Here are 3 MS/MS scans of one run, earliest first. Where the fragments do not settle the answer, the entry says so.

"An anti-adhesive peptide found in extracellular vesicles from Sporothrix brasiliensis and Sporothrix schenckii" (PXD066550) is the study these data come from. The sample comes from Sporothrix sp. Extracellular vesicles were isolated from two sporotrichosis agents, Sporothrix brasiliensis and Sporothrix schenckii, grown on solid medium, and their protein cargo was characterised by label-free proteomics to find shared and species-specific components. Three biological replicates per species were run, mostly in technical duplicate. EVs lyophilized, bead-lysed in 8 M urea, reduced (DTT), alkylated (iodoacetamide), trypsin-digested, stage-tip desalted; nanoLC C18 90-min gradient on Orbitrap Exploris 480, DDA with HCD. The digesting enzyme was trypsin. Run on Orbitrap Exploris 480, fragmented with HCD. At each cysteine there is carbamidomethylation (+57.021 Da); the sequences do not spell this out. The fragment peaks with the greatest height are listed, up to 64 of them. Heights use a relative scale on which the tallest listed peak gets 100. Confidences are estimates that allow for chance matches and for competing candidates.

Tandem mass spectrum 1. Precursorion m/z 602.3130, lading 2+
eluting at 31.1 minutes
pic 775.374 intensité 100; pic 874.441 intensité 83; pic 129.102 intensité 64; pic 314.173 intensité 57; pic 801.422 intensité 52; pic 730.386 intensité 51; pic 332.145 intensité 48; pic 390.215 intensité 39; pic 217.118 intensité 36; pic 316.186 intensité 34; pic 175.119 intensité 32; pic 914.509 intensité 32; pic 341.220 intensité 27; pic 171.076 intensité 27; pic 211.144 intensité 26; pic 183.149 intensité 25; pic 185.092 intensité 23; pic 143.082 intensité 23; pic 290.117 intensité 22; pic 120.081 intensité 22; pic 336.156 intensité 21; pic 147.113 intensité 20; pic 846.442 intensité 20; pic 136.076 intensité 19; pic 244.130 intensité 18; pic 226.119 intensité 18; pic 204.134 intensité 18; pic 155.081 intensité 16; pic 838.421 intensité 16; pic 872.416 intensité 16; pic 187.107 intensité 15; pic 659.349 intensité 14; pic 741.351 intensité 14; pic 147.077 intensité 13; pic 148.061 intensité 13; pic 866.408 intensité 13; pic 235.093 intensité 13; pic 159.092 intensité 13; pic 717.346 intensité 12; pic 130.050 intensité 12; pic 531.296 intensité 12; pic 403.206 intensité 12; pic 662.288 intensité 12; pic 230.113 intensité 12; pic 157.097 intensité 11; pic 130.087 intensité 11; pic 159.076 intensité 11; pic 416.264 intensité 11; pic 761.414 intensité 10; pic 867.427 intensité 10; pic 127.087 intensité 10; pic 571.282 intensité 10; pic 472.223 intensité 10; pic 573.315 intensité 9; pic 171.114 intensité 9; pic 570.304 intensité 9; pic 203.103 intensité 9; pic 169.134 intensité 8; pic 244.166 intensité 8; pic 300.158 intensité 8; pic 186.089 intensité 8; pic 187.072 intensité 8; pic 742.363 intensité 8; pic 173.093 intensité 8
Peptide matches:
1) AAM(ox)LAAQDVAAR	0.99
Monoisotopic mass: 1202.6078 Da | Mass error: +3.1 ppm | Share of listed intensity explained: 20% | Protein match: Ribosomal 40S subunit protein S14B (RPS14B, A0ABP0B6M0) | Location: 72-83 | Precursor neutral mass: 1202.611 Da
Matched peaks:
pic 775.374 intensité 100 <none>; pic 874.441 intensité 83 <none>; pic 129.102 intensité 64 <none>; pic 314.173 intensité 57 <none>; pic 801.422 intensité 52 <y_8>; pic 730.386 intensité 51 <y_7>; pic 332.145 intensité 48 <none>; pic 390.215 intensité 39 <none>; pic 217.118 intensité 36 <none>; pic 316.186 intensité 34 <none>; pic 175.119 intensité 32 <y_1>; pic 914.509 intensité 32 <y_9>; pic 341.220 intensité 27 <none>; pic 171.076 intensité 27 <none>; pic 211.144 intensité 26 <none>; pic 183.149 intensité 25 <none>; pic 185.092 intensité 23 <none>; pic 143.082 intensité 23 <b_2>; pic 290.117 intensité 22 <b_3>; pic 120.081 intensité 22 <none>; pic 336.156 intensité 21 <none>; pic 147.113 intensité 20 <none>; pic 846.442 intensité 20 <none>; pic 136.076 intensité 19 <none>; pic 244.130 intensité 18 <none>; pic 226.119 intensité 18 <b_3-CH4SO>; pic 204.134 intensité 18 <none>; pic 155.081 intensité 16 <none>; pic 838.421 intensité 16 <none>; pic 872.416 intensité 16 <none>; pic 187.107 intensité 15 <none>; pic 659.349 intensité 14 <y_6>; pic 741.351 intensité 14 <none>; pic 147.077 intensité 13 <none>; pic 148.061 intensité 13 <none>; pic 866.408 intensité 13 <none>; pic 235.093 intensité 13 <none>; pic 159.092 intensité 13 <none>; pic 717.346 intensité 12 <none>; pic 130.050 intensité 12 <none>; pic 531.296 intensité 12 <y_5>; pic 403.206 intensité 12 <b_4>; pic 662.288 intensité 12 <none>; pic 230.113 intensité 12 <none>; pic 157.097 intensité 11 <none>; pic 130.087 intensité 11 <none>; pic 159.076 intensité 11 <none>; pic 416.264 intensité 11 <y_4>; pic 761.414 intensité 10 <none>; pic 867.427 intensité 10 <none>; pic 127.087 intensité 10 <none>; pic 571.282 intensité 10 <none>; pic 472.223 intensité 10 <none>; pic 573.315 intensité 9 <none>; pic 171.114 intensité 9 <none>; pic 570.304 intensité 9 <none>; pic 203.103 intensité 9 <none>; pic 169.134 intensité 8 <none>; pic 244.166 intensité 8 <none>; pic 300.158 intensité 8 <none>; pic 186.089 intensité 8 <none>; pic 187.072 intensité 8 <none>; pic 742.363 intensité 8 <none>; pic 173.093 intensité 8 <none>

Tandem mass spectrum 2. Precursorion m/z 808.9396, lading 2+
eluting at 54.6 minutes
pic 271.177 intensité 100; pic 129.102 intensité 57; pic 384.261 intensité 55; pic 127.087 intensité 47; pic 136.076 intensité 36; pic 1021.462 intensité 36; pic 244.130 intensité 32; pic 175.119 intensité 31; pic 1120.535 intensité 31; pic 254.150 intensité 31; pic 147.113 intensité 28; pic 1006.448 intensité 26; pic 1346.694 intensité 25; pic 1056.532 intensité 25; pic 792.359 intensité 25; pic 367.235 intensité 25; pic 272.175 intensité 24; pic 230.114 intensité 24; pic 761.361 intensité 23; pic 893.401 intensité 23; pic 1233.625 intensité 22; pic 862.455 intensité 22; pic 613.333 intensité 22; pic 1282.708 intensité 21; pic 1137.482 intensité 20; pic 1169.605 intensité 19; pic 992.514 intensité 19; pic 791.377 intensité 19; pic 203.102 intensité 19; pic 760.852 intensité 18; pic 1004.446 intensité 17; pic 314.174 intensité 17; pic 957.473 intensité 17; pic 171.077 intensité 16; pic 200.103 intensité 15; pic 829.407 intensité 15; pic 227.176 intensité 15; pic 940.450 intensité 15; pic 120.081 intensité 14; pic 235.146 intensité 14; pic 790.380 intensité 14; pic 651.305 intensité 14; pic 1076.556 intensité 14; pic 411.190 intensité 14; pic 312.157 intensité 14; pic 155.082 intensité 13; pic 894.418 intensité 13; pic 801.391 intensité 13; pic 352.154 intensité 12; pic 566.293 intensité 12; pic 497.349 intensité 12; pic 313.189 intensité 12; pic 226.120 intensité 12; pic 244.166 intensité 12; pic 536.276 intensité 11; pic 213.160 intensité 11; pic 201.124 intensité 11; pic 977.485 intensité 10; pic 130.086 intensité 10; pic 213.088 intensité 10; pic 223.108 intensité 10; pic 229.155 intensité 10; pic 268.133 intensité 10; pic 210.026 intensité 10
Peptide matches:
1) (carb)-VKLLVQNQDEM(ox)IK	0.65
2) VK(carb)LLVQNQDEM(ox)IK	0.20
Positional isomers that this scan does not fully resolve.
Precursor neutral mass: 1615.865 Da
Matched peaks, taking the likeliest candidate:
pic 271.177 intensité 100 <b_2>; pic 129.102 intensité 57 <y_1-H2O>; pic 384.261 intensité 55 <b_3>; pic 127.087 intensité 47 <none>; pic 136.076 intensité 36 <none>; pic 1021.462 intensité 36 <y_8>; pic 244.130 intensité 32 <none>; pic 175.119 intensité 31 <none>; pic 1120.535 intensité 31 <y_9>; pic 254.150 intensité 31 <b_2-NH3>; pic 147.113 intensité 28 <y_1>; pic 1006.448 intensité 26 <none>; pic 1346.694 intensité 25 <y_11>; pic 1056.532 intensité 25 <y_9-CH4SO>; pic 792.359 intensité 25 <none>; pic 367.235 intensité 25 <b_3-NH3>; pic 272.175 intensité 24 <none>; pic 230.114 intensité 24 <none>; pic 761.361 intensité 23 <y_6-H2O>; pic 893.401 intensité 23 <y_7>; pic 1233.625 intensité 22 <y_10>; pic 862.455 intensité 22 <none>; pic 613.333 intensité 22 <none>; pic 1282.708 intensité 21 <y_11-CH4SO>; pic 1137.482 intensité 20 <none>; pic 1169.605 intensité 19 <none>; pic 992.514 intensité 19 <none>; pic 791.377 intensité 19 <none>; pic 203.102 intensité 19 <none>; pic 760.852 intensité 18 <none>; pic 1004.446 intensité 17 <y_8-NH3>; pic 314.174 intensité 17 <none>; pic 957.473 intensité 17 <none>; pic 171.077 intensité 16 <none>; pic 200.103 intensité 15 <none>; pic 829.407 intensité 15 <y_7-CH4SO>; pic 227.176 intensité 15 <none>; pic 940.450 intensité 15 <none>; pic 120.081 intensité 14 <none>; pic 235.146 intensité 14 <none>; pic 790.380 intensité 14 <none>; pic 651.305 intensité 14 <y_5>; pic 1076.556 intensité 14 <none>; pic 411.190 intensité 14 <none>; pic 312.157 intensité 14 <none>; pic 155.082 intensité 13 <none>; pic 894.418 intensité 13 <none>; pic 801.391 intensité 13 <none>; pic 352.154 intensité 12 <none>; pic 566.293 intensité 12 <none>; pic 497.349 intensité 12 <b_4>; pic 313.189 intensité 12 <none>; pic 226.120 intensité 12 <none>; pic 244.166 intensité 12 <none>; pic 536.276 intensité 11 <y_4>; pic 213.160 intensité 11 <none>; pic 201.124 intensité 11 <none>; pic 977.485 intensité 10 <none>; pic 130.086 intensité 10 <y_1-NH3>; pic 213.088 intensité 10 <none>; pic 223.108 intensité 10 <none>; pic 229.155 intensité 10 <none>; pic 268.133 intensité 10 <none>; pic 210.026 intensité 10 <none>

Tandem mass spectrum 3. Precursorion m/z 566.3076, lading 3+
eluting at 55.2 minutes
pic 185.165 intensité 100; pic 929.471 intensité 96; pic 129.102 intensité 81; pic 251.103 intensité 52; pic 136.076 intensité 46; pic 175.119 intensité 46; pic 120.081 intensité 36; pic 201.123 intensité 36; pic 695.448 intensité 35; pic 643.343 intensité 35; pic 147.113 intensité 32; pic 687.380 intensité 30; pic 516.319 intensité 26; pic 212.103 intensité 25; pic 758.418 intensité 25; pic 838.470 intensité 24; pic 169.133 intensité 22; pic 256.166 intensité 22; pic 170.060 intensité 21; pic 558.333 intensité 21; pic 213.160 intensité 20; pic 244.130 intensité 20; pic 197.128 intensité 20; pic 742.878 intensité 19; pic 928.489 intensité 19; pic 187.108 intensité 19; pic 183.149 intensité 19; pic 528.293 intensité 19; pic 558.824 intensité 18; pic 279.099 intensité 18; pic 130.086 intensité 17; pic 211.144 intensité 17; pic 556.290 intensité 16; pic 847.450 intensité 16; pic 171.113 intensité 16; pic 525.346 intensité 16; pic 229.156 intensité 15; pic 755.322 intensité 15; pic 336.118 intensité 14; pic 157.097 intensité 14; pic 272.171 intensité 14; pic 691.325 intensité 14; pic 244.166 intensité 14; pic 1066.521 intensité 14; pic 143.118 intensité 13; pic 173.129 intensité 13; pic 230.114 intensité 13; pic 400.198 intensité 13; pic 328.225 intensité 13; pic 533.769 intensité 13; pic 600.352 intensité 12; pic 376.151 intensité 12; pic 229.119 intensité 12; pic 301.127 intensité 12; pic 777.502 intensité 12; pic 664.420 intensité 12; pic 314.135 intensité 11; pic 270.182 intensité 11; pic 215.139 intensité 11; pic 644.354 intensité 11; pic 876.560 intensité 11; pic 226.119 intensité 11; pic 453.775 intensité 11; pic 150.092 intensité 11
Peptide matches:
1) VIGVVYHPSNN(deam)ELVR	0.50
2) VIGVVYHPSN(deam)NELVR	0.15
3) something unlisted	0.35
Positional isomers that this scan does not fully resolve.
Precursor neutral mass: 1695.901 Da
Matched peaks, taking the likeliest candidate:
pic 185.165 intensité 100 <a_2>; pic 929.471 intensité 96 <y_8>; pic 129.102 intensité 81 <none>; pic 251.103 intensité 52 <none>; pic 136.076 intensité 46 <imm Y>; pic 175.119 intensité 46 <y_1>; pic 120.081 intensité 36 <none>; pic 201.123 intensité 36 <none>; pic 695.448 intensité 35 <none>; pic 643.343 intensité 35 <none>; pic 147.113 intensité 32 <none>; pic 687.380 intensité 30 <none>; pic 516.319 intensité 26 <y_4>; pic 212.103 intensité 25 <none>; pic 758.418 intensité 25 <none>; pic 838.470 intensité 24 <none>; pic 169.133 intensité 22 <none>; pic 256.166 intensité 22 <int GVV>; pic 170.060 intensité 21 <none>; pic 558.333 intensité 21 <none>; pic 213.160 intensité 20 <b_2>; pic 244.130 intensité 20 <none>; pic 197.128 intensité 20 <none>; pic 742.878 intensité 19 <y_13++>; pic 928.489 intensité 19 <none>; pic 187.108 intensité 19 <none>; pic 183.149 intensité 19 <none>; pic 528.293 intensité 19 <none>; pic 558.824 intensité 18 <none>; pic 279.099 intensité 18 <none>; pic 130.086 intensité 17 <none>; pic 211.144 intensité 17 <none>; pic 556.290 intensité 16 <none>; pic 847.450 intensité 16 <none>; pic 171.113 intensité 16 <none>; pic 525.346 intensité 16 <none>; pic 229.156 intensité 15 <none>; pic 755.322 intensité 15 <none>; pic 336.118 intensité 14 <none>; pic 157.097 intensité 14 <none>; pic 272.171 intensité 14 <none>; pic 691.325 intensité 14 <none>; pic 244.166 intensité 14 <none>; pic 1066.521 intensité 14 <y_9>; pic 143.118 intensité 13 <none>; pic 173.129 intensité 13 <none>; pic 230.114 intensité 13 <none>; pic 400.198 intensité 13 <int VYH>; pic 328.225 intensité 13 <none>; pic 533.769 intensité 13 <y_9++>; pic 600.352 intensité 12 <none>; pic 376.151 intensité 12 <none>; pic 229.119 intensité 12 <none>; pic 301.127 intensité 12 <none>; pic 777.502 intensité 12 <none>; pic 664.420 intensité 12 <none>; pic 314.135 intensité 11 <none>; pic 270.182 intensité 11 <b_3>; pic 215.139 intensité 11 <none>; pic 644.354 intensité 11 <none>; pic 876.560 intensité 11 <none>; pic 226.119 intensité 11 <none>; pic 453.775 intensité 11 <none>; pic 150.092 intensité 11 <none>